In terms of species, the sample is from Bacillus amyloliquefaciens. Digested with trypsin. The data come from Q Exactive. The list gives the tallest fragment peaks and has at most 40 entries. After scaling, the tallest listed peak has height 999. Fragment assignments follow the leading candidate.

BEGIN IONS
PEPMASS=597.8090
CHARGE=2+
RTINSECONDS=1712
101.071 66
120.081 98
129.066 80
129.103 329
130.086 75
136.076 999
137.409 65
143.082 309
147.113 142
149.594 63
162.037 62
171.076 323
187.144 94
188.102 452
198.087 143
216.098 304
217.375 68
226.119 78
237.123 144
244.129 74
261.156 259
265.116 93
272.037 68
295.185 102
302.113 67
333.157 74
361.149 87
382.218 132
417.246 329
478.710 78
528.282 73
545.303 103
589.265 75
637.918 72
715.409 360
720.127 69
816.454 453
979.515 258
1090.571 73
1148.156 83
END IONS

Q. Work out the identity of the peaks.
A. y1 at 147.113, y2 at 261.156, y4 at 417.246, y5 at 545.303, y7 at 715.409, y8 at 816.454, y9 at 979.515, b2 at 216.098, y1-H2O at 129.103, y1-NH3 at 130.086, y2-NH3 at 244.129, y5-NH3 at 528.282, b2-H2O at 198.087, b3-H2O at 361.149, a2 at 188.102, internal TY-CO at 237.123, internal TY at 265.116, Imm-Q at 101.071, Imm-Y at 136.076

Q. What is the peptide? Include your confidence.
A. NTYTGIQGVNK
Confidence: 99%

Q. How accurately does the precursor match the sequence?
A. That is an error of -0.5 ppm, since the calculated m/z is 597.8093.

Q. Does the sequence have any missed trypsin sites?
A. Missed cleavages: none.

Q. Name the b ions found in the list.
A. b2.

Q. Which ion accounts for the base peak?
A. At m/z 136.076 the ion is Imm-Y, which denotes the immonium ion of tyrosine.